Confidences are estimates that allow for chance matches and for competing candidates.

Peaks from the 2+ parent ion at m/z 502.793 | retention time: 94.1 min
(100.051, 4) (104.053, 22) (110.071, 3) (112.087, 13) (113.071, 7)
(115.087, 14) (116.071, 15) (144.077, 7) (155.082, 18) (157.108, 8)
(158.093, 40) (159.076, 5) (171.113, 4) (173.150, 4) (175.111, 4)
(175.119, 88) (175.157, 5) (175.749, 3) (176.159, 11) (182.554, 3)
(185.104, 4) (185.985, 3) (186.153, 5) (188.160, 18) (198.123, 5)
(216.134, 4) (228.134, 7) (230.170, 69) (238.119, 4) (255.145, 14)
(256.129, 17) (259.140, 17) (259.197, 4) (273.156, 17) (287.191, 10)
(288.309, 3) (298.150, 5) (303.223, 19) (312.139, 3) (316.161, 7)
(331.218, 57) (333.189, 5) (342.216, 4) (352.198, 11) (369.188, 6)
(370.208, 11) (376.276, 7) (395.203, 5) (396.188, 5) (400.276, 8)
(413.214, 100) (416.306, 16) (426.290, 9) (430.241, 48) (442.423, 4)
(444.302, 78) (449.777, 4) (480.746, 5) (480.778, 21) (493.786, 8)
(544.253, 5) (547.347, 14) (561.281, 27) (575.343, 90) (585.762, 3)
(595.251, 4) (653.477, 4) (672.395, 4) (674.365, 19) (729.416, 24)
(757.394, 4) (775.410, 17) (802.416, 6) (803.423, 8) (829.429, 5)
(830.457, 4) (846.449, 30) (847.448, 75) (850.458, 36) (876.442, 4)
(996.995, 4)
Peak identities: 175.12 y1+ +R | 333.19 y3+ +GT | 430.24 y4+ +P | 561.28 y5+ +M | 674.37 y6+ +I | 331.22 b1+ +[TMT6plex]-T | 444.30 b2+ +I | 575.34 b3+ +M | 672.40 b4+ +P | 729.42 b5+ +G | 830.46 b6+ +T | 157.11 y1-H2O+ | 158.09 y1-NH3+ | 259.14 y2-NH3+ | 316.16 y3-NH3+ | 413.21 y4-NH3+ | 544.25 y5-NH3+ | 426.29 b2-H2O+ | 303.22 a1+ | 416.31 a2+ | 547.35 a3+ | 493.79 precursor-H2O++ | 155.08 int PG | 159.08 int GT | 238.12 int PGT-H2O | 256.13 int PGT | 104.05 imm(M) | 112.09 imm(R-NH3) | 230.17 intact tag
Match: [TMT6plex]-TIMPGTR, high, 95%
Theoretical neutral mass: 1003.5687 Da
Explained intensity: 64%
Bonds covered: 6 of 6
Protein match: Four and a half LIM domains 2 (FHL2, A0A5F9DRH4)
Neutral mass: 1003.571 Da
Residues the ladder does not order: none

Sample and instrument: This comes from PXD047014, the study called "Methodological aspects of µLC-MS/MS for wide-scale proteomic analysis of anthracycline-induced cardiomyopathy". The sample was prepared from Oryctolagus cuniculus. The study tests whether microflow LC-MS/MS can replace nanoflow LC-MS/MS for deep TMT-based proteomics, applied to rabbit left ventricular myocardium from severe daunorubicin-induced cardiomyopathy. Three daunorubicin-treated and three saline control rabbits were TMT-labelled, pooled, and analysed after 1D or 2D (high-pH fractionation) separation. Sample conditions: strain: New Zealand White; material: left ventricular myocardium; tmt channels: daunorubicin-treated and saline control, 3 animals each. The protease here was trypsin. Spectra were recorded on Q Exactive using HCD fragmentation.